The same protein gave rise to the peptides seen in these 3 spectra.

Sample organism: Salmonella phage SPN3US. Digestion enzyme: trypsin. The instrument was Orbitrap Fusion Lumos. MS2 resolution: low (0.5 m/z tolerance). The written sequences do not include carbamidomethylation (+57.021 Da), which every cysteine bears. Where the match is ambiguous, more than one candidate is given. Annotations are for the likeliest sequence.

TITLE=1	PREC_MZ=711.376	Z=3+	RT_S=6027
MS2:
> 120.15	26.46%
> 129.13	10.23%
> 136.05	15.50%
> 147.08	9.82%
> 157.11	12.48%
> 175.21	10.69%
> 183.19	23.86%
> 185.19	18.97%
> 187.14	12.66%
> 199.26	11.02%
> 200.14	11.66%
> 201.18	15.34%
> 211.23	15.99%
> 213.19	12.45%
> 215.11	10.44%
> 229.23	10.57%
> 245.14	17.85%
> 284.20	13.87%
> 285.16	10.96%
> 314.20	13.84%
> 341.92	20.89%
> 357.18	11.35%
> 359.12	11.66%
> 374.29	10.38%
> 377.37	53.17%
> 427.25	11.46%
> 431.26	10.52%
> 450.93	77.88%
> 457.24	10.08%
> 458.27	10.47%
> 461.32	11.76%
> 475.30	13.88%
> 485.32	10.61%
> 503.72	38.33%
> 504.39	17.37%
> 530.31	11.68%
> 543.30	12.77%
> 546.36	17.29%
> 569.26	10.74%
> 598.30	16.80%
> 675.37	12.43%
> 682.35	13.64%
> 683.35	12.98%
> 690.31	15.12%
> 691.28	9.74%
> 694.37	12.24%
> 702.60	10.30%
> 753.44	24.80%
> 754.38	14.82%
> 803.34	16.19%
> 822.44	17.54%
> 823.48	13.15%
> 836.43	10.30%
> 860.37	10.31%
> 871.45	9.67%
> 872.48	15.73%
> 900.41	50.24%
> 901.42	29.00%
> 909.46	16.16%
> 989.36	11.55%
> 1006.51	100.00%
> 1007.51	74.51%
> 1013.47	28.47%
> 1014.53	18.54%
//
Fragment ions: 147.08 (y1 +K); 374.29 (y3 +NL); 475.30 (y4 +T); 546.36 (y5 +A); 675.37 (y6 +E); 822.44 (y7 +F); 909.46 (y8 +S); 1006.51 (y9 +P); 503.72 (y9 2+); 690.31 (y12 2+ +M(ox)LL); 211.23 (b2 +PI); 569.26 (b5 +PNM(ox)); 682.35 (b6 +L); 753.44 (b7 +A); 377.37 (b7 2+); 900.41 (b8 +M(ox)); 450.93 (b8 2+); 1013.47 (b9 +L); 129.13 (y1-H2O); 357.18 (y3-NH3); 457.24 (y4-H2O); 458.27 (y4-NH3); 183.19 (a2); 872.48 (a8); 120.15 (imm(F)); 754.38 (b7 13C); 901.42 (b8 13C); 1007.51 (y9 13C); 1014.53 (b9 13C)
Sequence: PIPNM(ox)LAM(ox)LLPSFEATNLK
Posterior probability: 99%
Also possible: none close

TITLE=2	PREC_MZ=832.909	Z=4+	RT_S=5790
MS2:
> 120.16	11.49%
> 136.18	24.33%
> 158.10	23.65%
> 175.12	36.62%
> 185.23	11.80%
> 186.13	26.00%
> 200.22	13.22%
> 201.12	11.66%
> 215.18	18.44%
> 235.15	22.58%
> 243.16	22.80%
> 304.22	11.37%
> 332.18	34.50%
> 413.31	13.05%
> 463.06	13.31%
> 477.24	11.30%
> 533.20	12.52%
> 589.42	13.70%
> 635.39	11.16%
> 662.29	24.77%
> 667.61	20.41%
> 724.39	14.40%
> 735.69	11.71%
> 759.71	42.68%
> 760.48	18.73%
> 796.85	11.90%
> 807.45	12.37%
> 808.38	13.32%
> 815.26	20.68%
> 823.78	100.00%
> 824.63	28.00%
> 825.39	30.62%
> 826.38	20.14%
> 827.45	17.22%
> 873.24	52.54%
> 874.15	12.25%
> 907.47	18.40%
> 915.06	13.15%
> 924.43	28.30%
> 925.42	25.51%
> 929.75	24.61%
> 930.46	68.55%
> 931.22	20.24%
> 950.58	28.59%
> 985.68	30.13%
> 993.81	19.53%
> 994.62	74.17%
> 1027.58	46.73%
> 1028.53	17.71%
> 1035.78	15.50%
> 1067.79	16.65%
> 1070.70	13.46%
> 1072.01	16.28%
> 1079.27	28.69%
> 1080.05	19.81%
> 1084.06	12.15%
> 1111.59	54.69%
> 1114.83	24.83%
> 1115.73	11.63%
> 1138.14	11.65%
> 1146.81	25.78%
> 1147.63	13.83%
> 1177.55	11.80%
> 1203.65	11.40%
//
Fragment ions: 175.12 (y1 +R); 1177.55 (y9); 759.71 (y12 2+ +ALR); 823.78 (y13 2+ +Q); 873.24 (y14 2+ +V); 930.46 (y15 2+ +N); 1146.81 (y19 2+); 186.13 (b2 +NA); 533.20 (b5 +SM(ox)L); 662.29 (b6 +E); 825.39 (b7 +Y); 924.43 (b8 +V); 807.45 (b7-H2O); 158.10 (a2 or y1-NH3); 1067.79 (y17 2+ or b19-H2O 2+); 120.16 (imm(F)); 136.18 (imm(Y)); 826.38 (b7 13C)
Sequence: NASM(ox)LEYVIASM(ox)QNVQALRPFLEQCIDR
Posterior probability: 99%
Also possible: none close

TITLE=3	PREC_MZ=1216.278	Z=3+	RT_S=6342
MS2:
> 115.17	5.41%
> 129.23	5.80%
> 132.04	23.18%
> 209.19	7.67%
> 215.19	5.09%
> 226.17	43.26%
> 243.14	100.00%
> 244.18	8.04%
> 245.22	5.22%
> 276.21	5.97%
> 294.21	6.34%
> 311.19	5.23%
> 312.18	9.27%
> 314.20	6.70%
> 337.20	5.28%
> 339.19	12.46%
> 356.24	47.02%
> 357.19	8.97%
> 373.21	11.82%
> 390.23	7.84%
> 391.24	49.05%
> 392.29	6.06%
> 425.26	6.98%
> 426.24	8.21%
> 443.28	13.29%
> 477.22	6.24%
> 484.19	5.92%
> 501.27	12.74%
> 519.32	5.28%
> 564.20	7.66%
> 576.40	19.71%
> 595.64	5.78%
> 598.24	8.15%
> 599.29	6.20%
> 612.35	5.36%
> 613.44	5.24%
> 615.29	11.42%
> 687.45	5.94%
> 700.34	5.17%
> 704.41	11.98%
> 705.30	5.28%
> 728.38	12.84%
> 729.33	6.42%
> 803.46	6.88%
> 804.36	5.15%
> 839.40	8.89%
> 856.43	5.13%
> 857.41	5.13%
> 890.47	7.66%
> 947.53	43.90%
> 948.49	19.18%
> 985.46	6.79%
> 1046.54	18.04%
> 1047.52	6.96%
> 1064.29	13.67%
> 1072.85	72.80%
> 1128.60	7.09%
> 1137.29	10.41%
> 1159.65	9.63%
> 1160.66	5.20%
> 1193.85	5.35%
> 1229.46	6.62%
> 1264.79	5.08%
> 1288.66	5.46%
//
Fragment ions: 294.21 (y2 +FK); 391.24 (y3 +P); 519.32 (y4 +K); 576.40 (y5 +G); 704.41 (y6 +Q); 803.46 (y7 +V); 890.47 (y8 +S); 947.53 (y9 +G); 1046.54 (y10 +V); 1159.65 (y11 +L); 1288.66 (y12 +E); 1072.85 (y19 2+); 1137.29 (y20 2+ +E); 1193.85 (y21 2+ +L); 1229.46 (y22 2+ +A); 1264.79 (y23 2+ +A); 243.14 (b2 +NQ); 356.24 (b3 +L); 443.28 (b4 +S); 804.36 (b7 +SNC); 276.21 (y2-H2O); 373.21 (y3-H2O); 501.27 (y4-H2O); 687.45 (y6-NH3); 226.17 (b2-NH3); 339.19 (b3-NH3); 425.26 (b4-H2O); 426.24 (b4-NH3); 215.19 (a2); 357.19 (b3 13C); 392.29 (y3 13C); 705.30 (y6 13C); 948.49 (y9 13C); 1047.52 (y10 13C); 1160.66 (y11 13C)
Sequence: NQLSSNCDSIAALEPQFQNLQELVGSVQGKPFK
Posterior probability: 99%
Also possible: none close

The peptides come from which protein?
Putative virion structural protein 5 (SPN3US_0051, G5DEE4).

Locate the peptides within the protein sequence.
PIPNMLAMLLPSFEATNLK (2-20), NQLSSNCDSIAALEPQFQNLQELVGSVQGKPFK (21-53), NASMLEYVIASMQNVQALRPFLEQCIDR (80-107).

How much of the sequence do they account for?
Residue count: 80 covered of 310 total (26%).